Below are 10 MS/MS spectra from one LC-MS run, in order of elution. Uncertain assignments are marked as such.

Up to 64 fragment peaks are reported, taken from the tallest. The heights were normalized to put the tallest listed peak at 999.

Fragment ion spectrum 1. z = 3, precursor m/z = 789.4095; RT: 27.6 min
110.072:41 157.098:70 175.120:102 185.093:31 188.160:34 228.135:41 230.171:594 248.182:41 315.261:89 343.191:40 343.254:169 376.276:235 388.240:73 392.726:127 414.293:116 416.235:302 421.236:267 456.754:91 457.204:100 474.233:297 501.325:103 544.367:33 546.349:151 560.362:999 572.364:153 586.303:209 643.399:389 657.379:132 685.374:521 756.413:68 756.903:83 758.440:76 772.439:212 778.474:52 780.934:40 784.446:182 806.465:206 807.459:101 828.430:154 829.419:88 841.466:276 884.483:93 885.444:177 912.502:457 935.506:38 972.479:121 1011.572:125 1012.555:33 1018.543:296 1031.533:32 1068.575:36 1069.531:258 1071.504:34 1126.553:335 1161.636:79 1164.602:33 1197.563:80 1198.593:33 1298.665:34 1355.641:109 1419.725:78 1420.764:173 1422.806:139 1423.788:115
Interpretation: [+229.1629]-GEP[+15.9949]GVVGAVGTAGPSGPSGLP[+15.9949]GER - 75%; something unlisted - 25%
Observed mass: 2365.207 Da
Peak labels: y1 = 175.120, y4 = 474.233, y8 = 828.430, y9 = 885.444, y10 = 972.479, y11 = 1069.531, y12 = 1126.553, b2 = 416.235, b4 = 586.303, b5 = 685.374, b6 = 784.446, b7 = 841.466, b8 = 912.502, b9 = 1011.572, y4-NH3 = 457.204, a2 = 388.240, a5 = 657.379, internal-VGA = 228.135, cleaved tag = 230.171

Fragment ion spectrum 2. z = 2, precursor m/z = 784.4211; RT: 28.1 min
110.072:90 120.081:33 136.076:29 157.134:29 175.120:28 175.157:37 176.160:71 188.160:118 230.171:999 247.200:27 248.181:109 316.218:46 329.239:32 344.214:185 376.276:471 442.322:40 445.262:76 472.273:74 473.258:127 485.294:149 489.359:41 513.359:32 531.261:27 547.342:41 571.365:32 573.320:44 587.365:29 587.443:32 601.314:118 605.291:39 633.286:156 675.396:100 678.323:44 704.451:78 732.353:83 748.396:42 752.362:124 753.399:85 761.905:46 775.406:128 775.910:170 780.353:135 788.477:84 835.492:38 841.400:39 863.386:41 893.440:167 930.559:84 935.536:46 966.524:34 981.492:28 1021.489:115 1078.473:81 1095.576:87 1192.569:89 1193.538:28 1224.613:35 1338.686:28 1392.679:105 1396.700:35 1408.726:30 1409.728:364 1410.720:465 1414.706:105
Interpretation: [+229.1629]-NQEMMSQIK[+229.1629] isolated at M+1 - 90%
Calculated monoisotopic mass: 1565.8311 Da
Protein's organism: Homo sapiens
Observed mass: 1566.828 Da (M+1 peak)
Peak labels: y1 = 376.276, y2 = 489.359, y4 = 704.451, y5 = 835.492, y6 = 966.524, y7 = 1095.576, b1 = 344.214, b2 = 472.273, b3 = 601.314, b4 = 732.353, b5 = 863.386, b7 = 1078.473, a1 = 316.218, a3 = 573.320, precursor-NH3²⁺ = 775.406, cleaved tag = 230.171, precursor-NH3²⁺+i = 775.910

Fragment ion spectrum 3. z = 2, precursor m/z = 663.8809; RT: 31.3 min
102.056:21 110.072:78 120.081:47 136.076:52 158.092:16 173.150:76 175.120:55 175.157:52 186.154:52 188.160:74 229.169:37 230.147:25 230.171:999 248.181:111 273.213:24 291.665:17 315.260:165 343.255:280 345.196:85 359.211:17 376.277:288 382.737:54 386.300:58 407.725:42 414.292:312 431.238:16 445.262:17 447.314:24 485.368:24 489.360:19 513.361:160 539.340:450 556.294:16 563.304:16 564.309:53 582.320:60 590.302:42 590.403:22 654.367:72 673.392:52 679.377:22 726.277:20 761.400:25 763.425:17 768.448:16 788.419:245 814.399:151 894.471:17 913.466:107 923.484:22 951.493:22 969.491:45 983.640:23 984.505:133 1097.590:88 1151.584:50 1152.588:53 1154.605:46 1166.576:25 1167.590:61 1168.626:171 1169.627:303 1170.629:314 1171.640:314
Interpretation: [+229.1629]-LAVC[+57.0215]DYK[+229.1629] - 99%
Calculated monoisotopic mass: 1325.7419 Da
Protein's organism: Homo sapiens
Observed mass: 1325.747 Da
Peak labels: y1 = 376.277, y2 = 539.340, y3 = 654.367, y4 = 814.399, y5 = 913.466, y6 = 984.505, b1 = 343.255, b2 = 414.292, b3 = 513.361, b4 = 673.392, b5 = 788.419, a1 = 315.260, a2 = 386.300, a3 = 485.368, imm Y = 136.076, cleaved tag = 230.171

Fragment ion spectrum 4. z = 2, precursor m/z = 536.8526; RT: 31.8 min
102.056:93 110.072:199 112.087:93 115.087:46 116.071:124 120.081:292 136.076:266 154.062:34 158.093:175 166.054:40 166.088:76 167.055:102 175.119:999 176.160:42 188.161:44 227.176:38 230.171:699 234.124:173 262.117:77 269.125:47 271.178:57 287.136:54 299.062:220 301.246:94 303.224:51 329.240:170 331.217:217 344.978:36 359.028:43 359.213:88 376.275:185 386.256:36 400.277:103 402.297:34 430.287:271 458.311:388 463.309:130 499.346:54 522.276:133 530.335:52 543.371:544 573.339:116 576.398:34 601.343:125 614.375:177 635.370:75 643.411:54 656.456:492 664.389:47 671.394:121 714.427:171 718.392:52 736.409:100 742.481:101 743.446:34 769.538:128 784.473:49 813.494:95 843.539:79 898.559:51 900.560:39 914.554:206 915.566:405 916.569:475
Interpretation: [+229.1629]-TVILIER - 99%
Calculated monoisotopic mass: 1071.6855 Da
Protein's organism: Homo sapiens
Observed mass: 1071.691 Da
Peak labels: y1 = 175.119, y4 = 530.335, y5 = 643.411, y6 = 742.481, b1 = 331.217, b2 = 430.287, b3 = 543.371, b4 = 656.456, b5 = 769.538, y1-NH3 = 158.093, y2-NH3 = 287.136, a1 = 303.224, a2 = 402.297, imm E = 102.056, imm R-NH3 = 112.087, cleaved tag = 230.171

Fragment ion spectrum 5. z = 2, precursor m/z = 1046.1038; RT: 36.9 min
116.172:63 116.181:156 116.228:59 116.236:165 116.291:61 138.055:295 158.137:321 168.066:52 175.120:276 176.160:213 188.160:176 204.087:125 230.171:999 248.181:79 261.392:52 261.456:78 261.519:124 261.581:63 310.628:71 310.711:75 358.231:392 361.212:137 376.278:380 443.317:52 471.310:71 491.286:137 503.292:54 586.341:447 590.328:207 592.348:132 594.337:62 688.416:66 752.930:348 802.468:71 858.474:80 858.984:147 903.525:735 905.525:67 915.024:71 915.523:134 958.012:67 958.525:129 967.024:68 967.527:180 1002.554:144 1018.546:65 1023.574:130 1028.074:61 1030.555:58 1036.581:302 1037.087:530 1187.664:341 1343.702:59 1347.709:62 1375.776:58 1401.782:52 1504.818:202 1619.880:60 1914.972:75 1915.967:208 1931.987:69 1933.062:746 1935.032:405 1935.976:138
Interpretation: [+229.1629]-QLDEK[+229.1629]DTLVSQLSR isolated at M+1 - 99%
Calculated monoisotopic mass: 2089.1785 Da
Protein's organism: Homo sapiens
Observed mass: 2090.193 Da (M+1 peak)
Peak labels: y1 = 175.120, y4 = 503.292, y5 = 590.328, y7 = 802.468, y8 = 903.525, y9 = 1018.546, y10²⁺ = 688.416, y11²⁺ = 752.930, y12 = 1619.880, b1 = 358.231, b2 = 471.310, b3 = 586.341, b6 = 1187.664, b8 = 1401.782, b11²⁺ = 858.474, b12²⁺ = 915.024, b13²⁺ = 958.525, a2 = 443.317, precursor-H2O²⁺ = 1036.581, precursor-NH3²⁺ = 1037.087, cleaved tag = 230.171, b12²⁺+i = 915.523

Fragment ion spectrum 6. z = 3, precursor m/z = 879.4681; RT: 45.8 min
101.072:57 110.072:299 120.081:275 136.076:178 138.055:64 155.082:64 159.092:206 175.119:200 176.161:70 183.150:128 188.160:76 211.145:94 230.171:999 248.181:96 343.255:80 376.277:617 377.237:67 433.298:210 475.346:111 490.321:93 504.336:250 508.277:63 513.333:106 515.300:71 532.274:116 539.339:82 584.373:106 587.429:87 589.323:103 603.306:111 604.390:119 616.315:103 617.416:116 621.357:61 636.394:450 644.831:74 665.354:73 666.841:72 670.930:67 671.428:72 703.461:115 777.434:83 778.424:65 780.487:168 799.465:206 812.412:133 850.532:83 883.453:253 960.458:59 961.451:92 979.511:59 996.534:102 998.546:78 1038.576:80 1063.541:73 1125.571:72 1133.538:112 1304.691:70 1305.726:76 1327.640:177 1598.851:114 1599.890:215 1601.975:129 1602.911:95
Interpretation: [+229.1629]-YGQSFALESDPIVAQYPYK[+229.1629] isolated at M+2 - 98%
Calculated monoisotopic mass: 2633.3783 Da
Protein's organism: Homo sapiens
Observed mass: 2635.382 Da (M+2 peak)
Peak labels: y1 = 376.277, y2 = 539.339, y3 = 636.394, y4 = 799.465, y6 = 998.546, b4 = 665.354, b5 = 812.412, b6 = 883.453, b7 = 996.534, b8 = 1125.571, b10 = 1327.640, b7-NH3 = 979.511, imm Q = 101.072, imm F = 120.081, imm Y = 136.076, cleaved tag = 230.171

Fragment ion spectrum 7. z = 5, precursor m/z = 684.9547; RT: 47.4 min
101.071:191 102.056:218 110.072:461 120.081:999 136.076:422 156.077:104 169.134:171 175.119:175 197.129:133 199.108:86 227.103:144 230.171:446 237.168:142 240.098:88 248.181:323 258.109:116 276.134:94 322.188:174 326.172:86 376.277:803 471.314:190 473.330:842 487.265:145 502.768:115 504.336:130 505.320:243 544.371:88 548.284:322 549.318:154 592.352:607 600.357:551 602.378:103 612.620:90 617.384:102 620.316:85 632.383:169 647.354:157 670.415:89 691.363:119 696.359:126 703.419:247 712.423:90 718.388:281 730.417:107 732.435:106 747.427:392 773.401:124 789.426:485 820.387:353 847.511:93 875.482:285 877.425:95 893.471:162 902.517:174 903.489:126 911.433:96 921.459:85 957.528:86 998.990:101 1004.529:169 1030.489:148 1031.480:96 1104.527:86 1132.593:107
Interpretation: [+229.1629]-ATFM[+15.9949]VGSYGPRPEEYEFLTPVEEAPK[+229.1629] isolated at M+2 - 60%; something unlisted - 40%
Observed mass: 3419.737 Da (M+2 peak)
Peak labels: y1 = 376.277, y2 = 473.330, y2²⁺ = 237.168, y3 = 544.371, b4 = 696.359, b16²⁺ = 1030.489, b7-CH4SO = 875.482, internal-PVE = 326.172, imm E = 102.056, imm F = 120.081, imm Y = 136.076, cleaved tag = 230.171

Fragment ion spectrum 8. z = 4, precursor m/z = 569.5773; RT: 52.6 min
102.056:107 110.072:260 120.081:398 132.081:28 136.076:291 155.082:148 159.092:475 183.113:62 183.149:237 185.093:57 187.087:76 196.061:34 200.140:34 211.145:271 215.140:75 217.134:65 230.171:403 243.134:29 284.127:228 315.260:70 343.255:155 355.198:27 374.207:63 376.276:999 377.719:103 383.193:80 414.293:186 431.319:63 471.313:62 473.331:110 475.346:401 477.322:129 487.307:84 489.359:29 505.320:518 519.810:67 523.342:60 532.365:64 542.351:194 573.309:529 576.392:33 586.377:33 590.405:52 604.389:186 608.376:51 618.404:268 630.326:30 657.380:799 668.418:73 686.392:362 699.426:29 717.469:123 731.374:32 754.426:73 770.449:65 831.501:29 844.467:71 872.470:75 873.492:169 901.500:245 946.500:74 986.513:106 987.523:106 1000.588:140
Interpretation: [+229.1629]-LAQDPFPLYPGEVLEK[+229.1629] isolated at M+1 - 99%
Calculated monoisotopic mass: 2273.2713 Da
Protein's organism: Homo sapiens
Observed mass: 2274.280 Da (M+1 peak)
Peak labels: y1 = 376.276, y2 = 505.320, y3 = 618.404, y4 = 717.469, y7 = 1000.588, b1 = 343.255, b2 = 414.293, b3 = 542.351, b4 = 657.380, b5 = 754.426, b6 = 901.500, y2-H2O = 487.307, a1 = 315.260, internal-PG = 155.082, internal-PL-CO = 183.149, internal-PL = 211.145, internal-LE-CO = 215.140, internal-LE = 243.134, internal-PGE = 284.127, internal-PLY = 374.207, internal-PGEV = 383.193, imm E = 102.056, imm F = 120.081, imm Y = 136.076, cleaved tag = 230.171

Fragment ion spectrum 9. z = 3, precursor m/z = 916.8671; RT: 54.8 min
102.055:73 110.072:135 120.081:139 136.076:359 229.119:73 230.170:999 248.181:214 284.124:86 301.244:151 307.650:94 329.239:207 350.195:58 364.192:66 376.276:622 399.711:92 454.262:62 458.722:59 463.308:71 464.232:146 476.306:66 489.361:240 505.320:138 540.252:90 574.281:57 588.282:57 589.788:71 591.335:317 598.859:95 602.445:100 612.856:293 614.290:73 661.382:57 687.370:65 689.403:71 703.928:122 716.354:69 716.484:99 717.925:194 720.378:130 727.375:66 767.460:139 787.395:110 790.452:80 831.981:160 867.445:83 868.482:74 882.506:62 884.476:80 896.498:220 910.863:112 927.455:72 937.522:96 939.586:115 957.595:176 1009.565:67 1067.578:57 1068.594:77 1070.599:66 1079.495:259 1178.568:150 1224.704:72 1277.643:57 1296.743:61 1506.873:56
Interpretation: [+229.1629]-VFDEFK[+229.1629]PLVEEP[+15.9949]QNLIK[+229.1629] - 75%; something unlisted - 25%
Observed mass: 2747.579 Da
Peak labels: y1 = 376.276, y2 = 489.361, y3 = 602.445, y4 = 716.484, y6 = 957.595, b1 = 329.239, b2 = 476.306, b3 = 591.335, b4 = 720.378, b5 = 867.445, b6 = 1224.704, b6²⁺ = 612.856, b7²⁺ = 661.382, b8²⁺ = 717.925, b9²⁺ = 767.460, b10²⁺ = 831.981, b11²⁺ = 896.498, y9-H2O = 1296.743, y11-H2O = 1506.873, a1 = 301.244, precursor-H2O³⁺ = 910.863, internal-VE = 229.119, imm E = 102.055, imm F = 120.081, cleaved tag = 230.170

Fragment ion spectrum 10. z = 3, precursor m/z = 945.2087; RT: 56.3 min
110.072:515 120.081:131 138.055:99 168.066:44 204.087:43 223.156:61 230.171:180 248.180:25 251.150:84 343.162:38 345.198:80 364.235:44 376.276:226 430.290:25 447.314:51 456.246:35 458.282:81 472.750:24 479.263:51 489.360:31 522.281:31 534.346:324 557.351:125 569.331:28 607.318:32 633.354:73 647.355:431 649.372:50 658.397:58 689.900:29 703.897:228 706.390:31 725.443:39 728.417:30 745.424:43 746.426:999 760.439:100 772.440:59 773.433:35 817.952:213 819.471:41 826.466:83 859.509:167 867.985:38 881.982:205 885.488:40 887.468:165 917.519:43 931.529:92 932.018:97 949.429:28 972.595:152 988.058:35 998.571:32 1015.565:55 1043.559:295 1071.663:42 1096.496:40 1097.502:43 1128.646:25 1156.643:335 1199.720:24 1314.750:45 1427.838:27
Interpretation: [+229.1629]-DIVTNN[+0.9840]GVIHLIDQVLIPDSAK[+229.1629] - 98%
Calculated monoisotopic mass: 2832.6003 Da
Protein's organism: Homo sapiens
Observed mass: 2832.604 Da
Peak labels: y1 = 376.276, y2 = 447.314, y3 = 534.346, y4 = 649.372, y5 = 746.426, y6 = 859.509, y7 = 972.595, y8 = 1071.663, y9 = 1199.720, y10 = 1314.750, y11 = 1427.838, b1 = 345.198, b2 = 458.282, b3 = 557.351, b4 = 658.397, b5 = 772.440, b6 = 887.468, b8 = 1043.559, b9 = 1156.643, b10²⁺ = 647.355, b11²⁺ = 703.897, b12²⁺ = 760.439, b13²⁺ = 817.952, b14²⁺ = 881.982, b16²⁺ = 988.058, y5-H2O = 728.417, a2 = 430.290, a8 = 1015.565, a9 = 1128.646, internal-IH-CO = 223.156, internal-IH = 251.150, internal-DQV = 343.162, internal-IHL = 364.235, internal-IDQV = 456.246, internal-HLID = 479.263, imm H = 110.072, cleaved tag = 230.171

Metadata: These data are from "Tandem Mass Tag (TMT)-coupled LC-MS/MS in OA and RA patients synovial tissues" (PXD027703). This one is from Homo sapiens. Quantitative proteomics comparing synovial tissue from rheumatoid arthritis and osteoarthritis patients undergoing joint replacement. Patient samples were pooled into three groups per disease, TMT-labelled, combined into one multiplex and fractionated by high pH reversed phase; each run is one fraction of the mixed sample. Cleaved with trypsin. Instrument and fragmentation method: Q Exactive, HCD.